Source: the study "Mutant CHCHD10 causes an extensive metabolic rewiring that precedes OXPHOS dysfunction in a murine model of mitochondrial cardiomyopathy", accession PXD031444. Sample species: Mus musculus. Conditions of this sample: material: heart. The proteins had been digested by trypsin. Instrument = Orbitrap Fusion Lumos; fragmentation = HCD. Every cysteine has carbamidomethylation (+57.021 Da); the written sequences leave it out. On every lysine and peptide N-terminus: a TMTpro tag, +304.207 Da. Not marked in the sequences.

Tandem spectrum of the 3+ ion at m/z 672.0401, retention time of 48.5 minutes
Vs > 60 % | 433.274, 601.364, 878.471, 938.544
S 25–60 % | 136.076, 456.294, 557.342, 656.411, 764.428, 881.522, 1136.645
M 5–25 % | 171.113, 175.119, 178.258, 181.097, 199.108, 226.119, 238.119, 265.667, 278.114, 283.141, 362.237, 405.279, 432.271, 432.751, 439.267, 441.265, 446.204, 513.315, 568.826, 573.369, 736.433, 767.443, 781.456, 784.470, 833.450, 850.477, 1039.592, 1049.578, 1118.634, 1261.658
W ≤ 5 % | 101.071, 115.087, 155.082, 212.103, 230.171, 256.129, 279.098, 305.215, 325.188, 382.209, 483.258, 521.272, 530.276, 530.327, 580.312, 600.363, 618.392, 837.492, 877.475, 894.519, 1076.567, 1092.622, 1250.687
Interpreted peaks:
101.071	immonium Q
136.076	immonium Y
155.082	int GP
171.113	int PT-CO
175.119	y1
181.097	int PT-H2O
199.108	int PT
212.103	int NP
226.119	int PQ
238.119	int PTG-H2O
256.129	int PTG
278.114	int YN
283.141	int GPQ
305.215	whole tag
325.188	int PQV
362.237	b1
382.209	int GPQV
405.279	a2
432.751	y8-NH3^2
433.274	b2
439.267	y4-NH3
441.265	y8^2
446.204	int PAYN
456.294	y4
530.327	b3
557.342	y5
568.826	y11^2
573.369	a4
580.312	int PTGPQV
601.364	b4
656.411	y6
736.433	a5
764.428	b5
767.443	y7-NH3
784.470	y7
850.477	a6
878.471	b6
881.522	y8
938.544	y9
1039.592	y10
1076.567	b8
1118.634	y11-H2O
1136.645	y11
1250.687	y12
Call: GAPAYNPTGPQVTPLAR
Probability correct: 0.99
Mods: only the fixed ones
Theoretical neutral mass: 2013.0968 Da
Precursor mass error: +0.8 ppm
Share of listed intensity explained: 91%
Observed mass: 2013.098 Da
Residues the ladder does not order: P14-A16